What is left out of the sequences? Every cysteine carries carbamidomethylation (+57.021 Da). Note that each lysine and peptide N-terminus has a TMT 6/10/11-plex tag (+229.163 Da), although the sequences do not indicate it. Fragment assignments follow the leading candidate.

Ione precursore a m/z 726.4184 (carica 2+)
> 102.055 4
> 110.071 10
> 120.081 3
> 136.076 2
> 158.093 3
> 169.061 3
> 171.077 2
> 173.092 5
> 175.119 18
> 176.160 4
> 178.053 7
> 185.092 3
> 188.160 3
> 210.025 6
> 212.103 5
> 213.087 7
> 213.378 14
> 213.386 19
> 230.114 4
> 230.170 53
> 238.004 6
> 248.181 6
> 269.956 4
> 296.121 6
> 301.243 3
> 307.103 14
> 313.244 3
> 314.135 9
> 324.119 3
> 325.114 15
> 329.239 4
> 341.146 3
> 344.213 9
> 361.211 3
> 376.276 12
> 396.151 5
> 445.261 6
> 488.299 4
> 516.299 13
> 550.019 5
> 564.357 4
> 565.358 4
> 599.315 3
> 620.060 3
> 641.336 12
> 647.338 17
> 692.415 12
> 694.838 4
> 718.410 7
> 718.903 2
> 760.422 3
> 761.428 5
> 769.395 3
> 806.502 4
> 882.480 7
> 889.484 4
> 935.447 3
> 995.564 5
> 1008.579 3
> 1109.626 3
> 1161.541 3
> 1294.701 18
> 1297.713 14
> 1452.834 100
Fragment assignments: 230.170 -> tag ion, 344.213 -> b_1+, 376.276 -> y_1+, 445.261 -> b_2+, 488.299 -> a_3+, 516.299 -> b_3+, 564.357 -> y_3+, 647.338 -> b_4+, 692.415 -> y_4+, 760.422 -> b_5+
Possible identities:
* NTAMIQTSK (very likely)
Calculated mass: 1450.8219 Da; Intensity explained: 24%; Species: Homo sapiens; Neutral mass: 1450.822 Da; Residues the ladder does not order: T7-S8

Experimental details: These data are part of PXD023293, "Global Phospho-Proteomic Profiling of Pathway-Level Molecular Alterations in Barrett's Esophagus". Sampled organism(s): Homo sapiens. Sample details: material: esophageal biopsy; multiplexed: Barrett's esophagus, paired adjacent normal and non-Barrett's control biopsies. The enzyme used for digestion was trypsin. The measurements were made on Q Exactive HF-X. Fragment m/z values are singly charged equivalents where a charge could be assigned, and as recorded otherwise.